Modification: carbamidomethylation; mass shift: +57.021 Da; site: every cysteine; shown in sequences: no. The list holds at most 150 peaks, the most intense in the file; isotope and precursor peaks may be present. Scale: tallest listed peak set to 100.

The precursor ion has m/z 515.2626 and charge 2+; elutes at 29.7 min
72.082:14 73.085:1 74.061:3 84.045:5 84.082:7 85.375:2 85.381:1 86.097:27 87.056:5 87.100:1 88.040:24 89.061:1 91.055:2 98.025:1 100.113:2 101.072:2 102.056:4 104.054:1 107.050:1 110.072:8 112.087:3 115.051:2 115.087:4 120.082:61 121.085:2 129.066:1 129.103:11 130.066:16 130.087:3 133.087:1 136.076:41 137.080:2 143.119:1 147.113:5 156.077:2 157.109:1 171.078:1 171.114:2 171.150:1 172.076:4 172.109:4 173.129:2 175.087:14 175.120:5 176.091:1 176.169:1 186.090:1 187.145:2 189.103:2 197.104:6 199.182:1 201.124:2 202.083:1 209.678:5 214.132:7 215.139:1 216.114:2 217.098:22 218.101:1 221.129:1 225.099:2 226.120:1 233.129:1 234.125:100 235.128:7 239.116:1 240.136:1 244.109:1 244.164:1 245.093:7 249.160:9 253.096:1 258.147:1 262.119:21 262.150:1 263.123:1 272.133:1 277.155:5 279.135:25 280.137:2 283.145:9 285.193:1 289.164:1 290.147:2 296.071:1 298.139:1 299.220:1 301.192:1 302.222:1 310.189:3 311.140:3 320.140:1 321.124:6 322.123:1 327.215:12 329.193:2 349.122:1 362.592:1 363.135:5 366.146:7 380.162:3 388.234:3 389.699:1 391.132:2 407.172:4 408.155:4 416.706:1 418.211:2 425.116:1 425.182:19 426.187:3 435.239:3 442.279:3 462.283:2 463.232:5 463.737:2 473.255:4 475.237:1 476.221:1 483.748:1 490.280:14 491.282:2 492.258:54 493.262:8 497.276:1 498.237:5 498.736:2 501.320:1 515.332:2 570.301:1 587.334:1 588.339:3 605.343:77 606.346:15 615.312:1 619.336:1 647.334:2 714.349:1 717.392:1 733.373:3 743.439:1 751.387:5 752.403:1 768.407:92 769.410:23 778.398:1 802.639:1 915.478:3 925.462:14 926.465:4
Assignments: 86.10 = immonium L/I, 87.06 = a_1+, 87.10 = immonium L/I 13C, 112.09 = immonium R-NH3, 120.08 = immonium F, 121.09 = immonium F 13C, 136.08 = immonium Y, 137.08 = immonium Y 13C, 143.12 = internal-LG-CO, 171.11 = internal-LG, 214.13 = internal-GR, 234.13 = a_2+, 235.13 = a_2+ 13C, 244.11 = b_2-H2O+, 245.09 = b_2-NH3+, 249.16 = internal-YL-CO, 262.12 = b_2+, 263.12 = b_2+ 13C, 277.16 = internal-YL, 279.14 = y_2+, 280.14 = y_2+ 13C, 283.15 = internal-FY-CO, 311.14 = internal-FY, 327.22 = internal-LGR, 407.17 = b_3-H2O+, 408.16 = b_3-NH3+, 418.21 = y_3-NH3+, 425.18 = b_3+, 426.19 = b_3+ 13C, 435.24 = y_3+, 490.28 = internal-YLGR, 491.28 = internal-YLGR 13C, 492.26 = y_4+, 493.26 = y_4+ 13C, 605.34 = y_5+, 606.35 = y_5+ 13C, 751.39 = b_6+, 768.41 = y_6+, 769.41 = y_6+ 13C, 915.48 = y_7+
Proposed sequence: NFYLGRPY - 0.99
PTMs: none; Theoretical neutral mass: 1028.5080 Da; Matched intensity: 67%; Observed mass: 1028.511 Da

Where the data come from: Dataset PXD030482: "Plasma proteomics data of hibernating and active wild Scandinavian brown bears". The sample analysed here came from Ursus arctos arctos. Sample conditions: material: blood plasma (EDTA); extract: 50K MWCO filter permeate. Cleavage enzyme: trypsin. The spectra come from Q Exactive HF, and fragmentation was by HCD.